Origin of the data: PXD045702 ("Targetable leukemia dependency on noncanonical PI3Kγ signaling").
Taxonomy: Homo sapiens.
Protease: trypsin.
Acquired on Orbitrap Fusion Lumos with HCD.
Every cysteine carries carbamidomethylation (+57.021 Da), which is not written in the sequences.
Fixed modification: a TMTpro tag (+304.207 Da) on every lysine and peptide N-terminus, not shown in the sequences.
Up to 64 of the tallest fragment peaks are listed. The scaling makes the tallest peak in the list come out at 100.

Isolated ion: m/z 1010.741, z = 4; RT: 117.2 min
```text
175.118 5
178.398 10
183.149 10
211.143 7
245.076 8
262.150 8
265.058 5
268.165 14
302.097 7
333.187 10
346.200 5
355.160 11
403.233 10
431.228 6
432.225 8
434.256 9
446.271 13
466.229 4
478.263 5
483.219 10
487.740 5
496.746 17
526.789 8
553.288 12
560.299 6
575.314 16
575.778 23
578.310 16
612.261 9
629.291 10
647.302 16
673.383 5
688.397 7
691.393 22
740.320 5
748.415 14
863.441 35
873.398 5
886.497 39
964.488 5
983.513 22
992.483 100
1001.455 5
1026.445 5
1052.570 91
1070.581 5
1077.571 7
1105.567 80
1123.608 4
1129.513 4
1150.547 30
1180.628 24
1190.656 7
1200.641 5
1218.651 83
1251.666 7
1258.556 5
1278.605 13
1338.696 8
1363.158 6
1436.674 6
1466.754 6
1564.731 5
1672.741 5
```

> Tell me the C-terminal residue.
It is arginine (R).

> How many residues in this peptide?
Its length is 36 residues.

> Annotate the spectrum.
175.118 → y1 +R
262.150 → y2 +S
333.187 → y3 +A
446.271 → y4 +L
575.314 → y5 +E
688.397 → y6 +L
886.497 → y8 +PT
1150.547 → y10 +PS[+79.9663]
575.778 → y10++
1278.605 → y12 +GA
1436.674 → y14 +SA
1564.731 → y16 +GA
434.256 → b1 +E
578.310 → b3 +GS
691.393 → b4 +L
748.415 → b5 +G
863.441 → b6 +D
992.483 → b7 +E
1105.567 → b8 +L
1218.651 → b9 +L
478.263 → y9-H3PO4++
1052.570 → y10-H3PO4
526.789 → y10-H3PO4++
1123.608 → y11-H3PO4
1180.628 → y12-H3PO4
1251.666 → y13-H3PO4
1338.696 → y14-H3PO4
1466.754 → y16-H3PO4
560.299 → b3-H2O
673.383 → b4-H2O
1200.641 → b9-H2O
964.488 → a7
1077.571 → a8
1190.656 → a9
183.149 → internal-LP-CO
211.143 → internal-LP
245.076 → internal-DE
265.058 → internal-PS[+79.9663]
268.165 → internal-PLG
302.097 → internal-GDE
355.160 → internal-PEQ
431.228 → internal-PLGY
483.219 → internal-PEQQ
612.261 → internal-PEQQE
647.302 → internal-PLGYSE

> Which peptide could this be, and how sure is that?
EGSLGDELLPLGYSEPEQQEGASAGAPS[+79.9663]PTLELASR [high, 99%]

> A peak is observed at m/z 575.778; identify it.
mz=575.778; ion=y10++; description=the last 10 residues (PSPTLELASR), charge 2+

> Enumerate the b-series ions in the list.
b1, b3, b4, b5, b6, b7, b8 and b9.

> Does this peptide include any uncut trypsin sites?
There are none.

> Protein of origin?
BTB/POZ domain-containing protein KCTD12 (KCTD12, Q96CX2), residues 149 to 184.